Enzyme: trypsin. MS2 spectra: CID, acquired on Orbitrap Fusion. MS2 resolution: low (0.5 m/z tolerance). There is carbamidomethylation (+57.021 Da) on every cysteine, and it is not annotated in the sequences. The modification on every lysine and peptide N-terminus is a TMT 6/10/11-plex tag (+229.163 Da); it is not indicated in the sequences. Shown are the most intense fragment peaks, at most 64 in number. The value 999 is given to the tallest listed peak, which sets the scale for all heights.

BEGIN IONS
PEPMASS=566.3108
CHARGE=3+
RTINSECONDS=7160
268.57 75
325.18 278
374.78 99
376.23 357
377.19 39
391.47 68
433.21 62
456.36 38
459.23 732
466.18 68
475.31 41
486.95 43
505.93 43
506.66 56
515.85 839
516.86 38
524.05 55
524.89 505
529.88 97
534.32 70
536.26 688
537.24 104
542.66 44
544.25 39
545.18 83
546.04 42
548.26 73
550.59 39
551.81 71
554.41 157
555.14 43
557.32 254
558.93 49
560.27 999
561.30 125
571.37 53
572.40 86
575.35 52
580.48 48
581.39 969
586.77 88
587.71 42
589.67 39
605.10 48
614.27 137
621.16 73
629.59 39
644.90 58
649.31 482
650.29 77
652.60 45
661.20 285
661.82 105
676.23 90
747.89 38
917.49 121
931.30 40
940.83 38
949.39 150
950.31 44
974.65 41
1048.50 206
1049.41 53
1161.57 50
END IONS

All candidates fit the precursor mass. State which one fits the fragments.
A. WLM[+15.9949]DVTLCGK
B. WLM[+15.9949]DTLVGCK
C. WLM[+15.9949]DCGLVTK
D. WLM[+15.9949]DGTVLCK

D fits best.

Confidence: very likely, 95%
Labelled peaks:
560.27	prec-H2O(3+)
581.39	b8(2+)
515.85	b7-H2O(2+)
536.26	y2
524.89	b7(2+)
649.31	y3
376.23	y1
661.20	b9(2+)
325.18	y3(2+)
1048.50	b7
949.39	b6
537.24	y2 13C
374.78	y4(2+)
676.23	b3
572.40	b8-H2O(2+)
650.29	y3 13C
268.57	y2(2+)
466.18	b6-H2O(2+)
1049.41	b7 13C
1161.57	b8
950.31	b6 13C
475.31	b6(2+)
377.19	y1 13C